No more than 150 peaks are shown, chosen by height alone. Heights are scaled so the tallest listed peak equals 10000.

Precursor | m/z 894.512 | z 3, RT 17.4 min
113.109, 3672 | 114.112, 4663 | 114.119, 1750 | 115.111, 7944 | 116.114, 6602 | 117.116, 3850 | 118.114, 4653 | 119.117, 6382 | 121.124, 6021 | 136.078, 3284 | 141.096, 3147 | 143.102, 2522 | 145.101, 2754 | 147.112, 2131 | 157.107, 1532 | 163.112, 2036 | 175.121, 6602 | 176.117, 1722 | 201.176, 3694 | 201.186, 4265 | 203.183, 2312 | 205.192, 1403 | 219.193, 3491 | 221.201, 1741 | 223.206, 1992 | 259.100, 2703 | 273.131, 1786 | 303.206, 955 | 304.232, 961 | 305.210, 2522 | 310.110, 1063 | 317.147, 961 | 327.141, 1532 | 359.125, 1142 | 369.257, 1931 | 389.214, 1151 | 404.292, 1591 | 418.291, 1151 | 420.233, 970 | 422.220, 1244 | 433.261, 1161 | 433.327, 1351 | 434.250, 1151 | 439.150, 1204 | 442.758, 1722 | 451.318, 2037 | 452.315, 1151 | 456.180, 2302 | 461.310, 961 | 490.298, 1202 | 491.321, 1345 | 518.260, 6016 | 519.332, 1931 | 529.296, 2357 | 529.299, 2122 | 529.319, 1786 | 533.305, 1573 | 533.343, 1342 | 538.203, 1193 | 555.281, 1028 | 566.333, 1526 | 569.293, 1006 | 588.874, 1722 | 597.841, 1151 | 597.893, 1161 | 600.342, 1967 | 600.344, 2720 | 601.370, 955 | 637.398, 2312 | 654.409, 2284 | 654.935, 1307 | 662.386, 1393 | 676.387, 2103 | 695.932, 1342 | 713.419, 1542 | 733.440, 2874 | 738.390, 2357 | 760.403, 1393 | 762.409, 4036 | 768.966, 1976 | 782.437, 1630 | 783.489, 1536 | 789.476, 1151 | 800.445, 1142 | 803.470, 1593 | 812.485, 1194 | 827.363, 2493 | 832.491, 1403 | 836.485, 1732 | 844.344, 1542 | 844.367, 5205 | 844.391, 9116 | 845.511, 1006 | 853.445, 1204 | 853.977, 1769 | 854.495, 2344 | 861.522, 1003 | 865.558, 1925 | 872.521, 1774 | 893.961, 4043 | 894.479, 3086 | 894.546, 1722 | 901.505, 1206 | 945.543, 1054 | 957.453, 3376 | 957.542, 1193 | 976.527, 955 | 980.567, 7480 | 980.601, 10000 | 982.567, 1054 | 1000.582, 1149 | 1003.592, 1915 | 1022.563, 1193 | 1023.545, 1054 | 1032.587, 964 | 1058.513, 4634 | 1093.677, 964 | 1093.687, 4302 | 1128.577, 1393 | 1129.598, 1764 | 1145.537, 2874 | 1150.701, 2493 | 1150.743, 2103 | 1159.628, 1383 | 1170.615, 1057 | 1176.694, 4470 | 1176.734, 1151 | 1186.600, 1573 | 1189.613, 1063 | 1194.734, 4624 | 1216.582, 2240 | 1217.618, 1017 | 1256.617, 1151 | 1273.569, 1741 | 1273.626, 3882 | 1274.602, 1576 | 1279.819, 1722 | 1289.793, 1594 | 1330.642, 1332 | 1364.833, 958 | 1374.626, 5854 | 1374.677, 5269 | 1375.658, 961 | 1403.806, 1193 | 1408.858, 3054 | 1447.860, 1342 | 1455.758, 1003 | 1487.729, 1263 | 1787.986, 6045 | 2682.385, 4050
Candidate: [iTRAQ8plex]-K[iTRAQ8plex]QDITITGASTLPNDEVDR (confidence 0.99)
Formula: C100[13C]14H193N31[15N]2O40
Bond coverage: 16 of 18
Observed mass: 2680.514 Da
Order taken from the database: P13-N14, V17-D18
Marked peaks: b3 = 980.601 | y7 = 844.391 | reporter ion = 115.111 | reporter ion = 116.114 | y1 = 175.121 | reporter ion = 119.117 | y4 = 518.260 | y13 = 1374.626 | reporter ion = 114.112 | reporter ion = 118.114 | y9 = 1058.513 | b5 = 1194.734 | b4 = 1093.687 | y12 = 1273.626 | reporter ion = 117.116 | reporter ion = 113.109 | y8 = 957.453 | b7 = 1408.858 | b8²⁺ = 733.440 | y10 = 1145.537 | y7-NH3 = 827.363 | b11-NH3²⁺ = 854.495 | b6²⁺ = 654.409 | y11 = 1216.582 | b9²⁺ = 768.966 | b1²⁺ = 369.257 | b2 = 865.558 | reporter ion = 114.119 | b5-H2O²⁺ = 588.874 | b6-H2O = 1289.793 | b10-H2O²⁺ = 803.470 | y1-H2O = 157.107 | b7-H2O²⁺ = 695.932 | b8-H2O = 1447.860 | y14 = 1487.729 | b10²⁺ = 812.485 | y3 = 389.214 | b5-H2O = 1176.734 | y5²⁺ = 317.147

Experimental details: Biological source: Arachis hypogaea. Sample conditions: run type: fraction series; material: shell; extract: high-pH reversed-phase peptide fraction; itraq channels: mixed treatment conditions. The digest was prepared with trypsin. The peptides were measured on TripleTOF 5600.